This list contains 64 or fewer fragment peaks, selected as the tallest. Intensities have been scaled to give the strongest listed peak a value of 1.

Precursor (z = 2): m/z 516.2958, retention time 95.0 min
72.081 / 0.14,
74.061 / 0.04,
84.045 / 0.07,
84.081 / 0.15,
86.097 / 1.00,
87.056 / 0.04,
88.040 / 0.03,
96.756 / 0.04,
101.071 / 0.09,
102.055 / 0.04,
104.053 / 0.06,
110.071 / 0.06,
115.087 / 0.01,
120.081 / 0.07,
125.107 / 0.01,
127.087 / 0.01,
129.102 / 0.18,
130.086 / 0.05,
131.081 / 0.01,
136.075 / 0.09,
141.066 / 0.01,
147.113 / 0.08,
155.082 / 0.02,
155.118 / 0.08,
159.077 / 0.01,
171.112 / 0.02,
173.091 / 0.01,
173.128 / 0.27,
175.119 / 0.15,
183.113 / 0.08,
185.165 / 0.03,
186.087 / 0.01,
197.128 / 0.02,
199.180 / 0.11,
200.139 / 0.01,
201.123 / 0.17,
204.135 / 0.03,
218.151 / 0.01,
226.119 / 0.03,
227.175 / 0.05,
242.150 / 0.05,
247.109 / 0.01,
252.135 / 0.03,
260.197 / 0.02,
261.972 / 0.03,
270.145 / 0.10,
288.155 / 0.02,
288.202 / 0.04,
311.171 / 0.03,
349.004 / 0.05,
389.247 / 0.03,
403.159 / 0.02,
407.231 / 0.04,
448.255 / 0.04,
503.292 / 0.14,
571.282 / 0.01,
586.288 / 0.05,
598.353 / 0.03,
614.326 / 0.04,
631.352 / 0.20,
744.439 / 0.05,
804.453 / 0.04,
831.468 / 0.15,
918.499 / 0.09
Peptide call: LSSLQNTLR 99%
Molecular formula: C43H78N14O15 | Calculated monoisotopic mass: 1030.5771 Da | Backbone bonds with an ion: 8 of 8
Interpreted peaks:
ion	m/z
imm(T)	74.061
imm(Q-NH3)	84.045
imm(L/I)	86.097
imm(N)	87.056
imm(Q)	101.071
a2	173.128
y1	175.119
b2-H2O	183.113
b2	201.123
internal LQ	242.150
b3-H2O	270.145
b3	288.155
y2	288.202
y3	389.247
y7-H2O++	407.231
y4	503.292
y5-NH3	614.326
y5	631.352
y6	744.439
y7	831.468
y8	918.499

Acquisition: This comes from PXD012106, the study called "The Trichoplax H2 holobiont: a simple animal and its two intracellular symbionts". The sample originates from Trichoplax sp. H2. The sample: material: whole animals. Proteins were proteolysed with trypsin. Acquisition: HCD on Q Exactive.